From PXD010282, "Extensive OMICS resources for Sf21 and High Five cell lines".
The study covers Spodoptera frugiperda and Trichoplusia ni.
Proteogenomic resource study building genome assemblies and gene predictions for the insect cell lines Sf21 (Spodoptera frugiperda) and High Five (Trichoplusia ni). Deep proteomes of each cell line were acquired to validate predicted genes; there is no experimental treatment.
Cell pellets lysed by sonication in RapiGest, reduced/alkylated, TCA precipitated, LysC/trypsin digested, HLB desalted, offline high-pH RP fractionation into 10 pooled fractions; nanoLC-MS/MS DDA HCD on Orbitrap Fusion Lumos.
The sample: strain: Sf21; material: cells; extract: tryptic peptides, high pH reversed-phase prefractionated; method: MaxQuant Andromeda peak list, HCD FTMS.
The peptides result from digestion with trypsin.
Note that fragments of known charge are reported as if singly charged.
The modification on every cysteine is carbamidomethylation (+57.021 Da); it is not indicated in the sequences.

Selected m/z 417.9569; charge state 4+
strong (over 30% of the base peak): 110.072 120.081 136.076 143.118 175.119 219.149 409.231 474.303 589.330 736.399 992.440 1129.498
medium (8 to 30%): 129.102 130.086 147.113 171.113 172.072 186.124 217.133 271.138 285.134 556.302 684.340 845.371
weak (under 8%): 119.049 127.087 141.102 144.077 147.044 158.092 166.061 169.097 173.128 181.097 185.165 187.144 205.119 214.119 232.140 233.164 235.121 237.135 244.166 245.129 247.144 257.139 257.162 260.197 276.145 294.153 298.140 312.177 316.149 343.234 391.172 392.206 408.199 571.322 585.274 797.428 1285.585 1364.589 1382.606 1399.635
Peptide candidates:
* VAVNGVHFCEFPHR, probability 0.99
Mods: only the fixed ones
Error: -0.4 ppm
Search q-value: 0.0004
Measured neutral mass: 1667.798 Da
Peak assignments:
* 110.072 = imm H
* 120.081 = imm F
* 143.118 = a2
* 144.077 = int NG-CO
* 158.092 = y1-NH3
* 171.113 = b2
* 172.072 = int NG
* 175.119 = y1
* 186.124 = int VN-CO
* 205.119 = y3^2+
* 214.119 = int VN
* 217.133 = int FP-CO
* 235.121 = int PH
* 237.135 = int VH
* 245.129 = int FP
* 257.139 = int HF-CO
* 271.138 = int VNG
* 285.134 = int HF
* 312.177 = y2
* 392.206 = y3-NH3
* 408.199 = int NGVH
* 409.231 = y3
* 556.302 = y4
* 845.371 = y6
* 992.440 = y7
* 1129.498 = y8
* 1285.585 = y10
* 1382.606 = y11-NH3
* 1399.635 = y11